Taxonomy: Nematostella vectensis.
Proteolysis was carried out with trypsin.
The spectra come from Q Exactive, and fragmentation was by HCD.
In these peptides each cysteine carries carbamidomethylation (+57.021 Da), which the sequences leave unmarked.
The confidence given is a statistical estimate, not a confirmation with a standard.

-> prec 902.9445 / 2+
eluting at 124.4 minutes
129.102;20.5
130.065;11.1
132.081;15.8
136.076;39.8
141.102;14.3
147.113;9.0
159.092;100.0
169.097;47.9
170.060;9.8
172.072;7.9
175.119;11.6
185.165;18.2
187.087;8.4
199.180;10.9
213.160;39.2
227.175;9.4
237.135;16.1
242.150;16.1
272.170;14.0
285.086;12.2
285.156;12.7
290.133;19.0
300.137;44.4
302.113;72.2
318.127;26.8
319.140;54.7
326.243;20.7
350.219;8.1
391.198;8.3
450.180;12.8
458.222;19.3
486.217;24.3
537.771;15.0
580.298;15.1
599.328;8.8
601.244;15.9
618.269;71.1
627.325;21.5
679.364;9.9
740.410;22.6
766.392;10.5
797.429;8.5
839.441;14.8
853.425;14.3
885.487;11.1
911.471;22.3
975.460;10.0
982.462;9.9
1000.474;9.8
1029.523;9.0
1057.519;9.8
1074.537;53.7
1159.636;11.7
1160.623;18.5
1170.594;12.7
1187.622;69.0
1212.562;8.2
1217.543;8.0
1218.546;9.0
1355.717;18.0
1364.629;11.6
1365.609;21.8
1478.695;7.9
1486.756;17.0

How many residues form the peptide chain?
15 residues in total.

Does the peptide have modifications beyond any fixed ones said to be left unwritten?
No.

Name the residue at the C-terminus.
The residue is asparagine (N).

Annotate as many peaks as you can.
[(136.08, "imm. Y"), (141.10, "int(PA-28)"), (159.09, "imm. W"), (169.10, "int(PA)"), (172.07, "int(GN)"), (237.14, "b2"), (285.16, "int(IGN)"), (290.13, "int(MW-28)"), (300.14, "int(PAM)"), (302.11, "y2-17"), (318.13, "int(MW)"), (319.14, "y2"), (350.22, "b3"), (391.20, "int(LNY)"), (450.18, "y3"), (486.22, "int(PAMW)"), (537.77, "b9^2"), (599.33, "a5"), (601.24, "y5-17"), (618.27, "y5"), (627.33, "b5"), (740.41, "b6"), (797.43, "b7"), (911.47, "b8"), (1057.52, "b9-17"), (1074.54, "b9"), (1170.59, "b10-17"), (1187.62, "b10"), (1355.72, "b12"), (1486.76, "b13")]

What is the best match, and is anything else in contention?
VHLNYIGNYLPAMWN
Confidence: 0.99
Close rivals: none

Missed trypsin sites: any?
There are none.

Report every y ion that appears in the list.
y2, y3 and y5.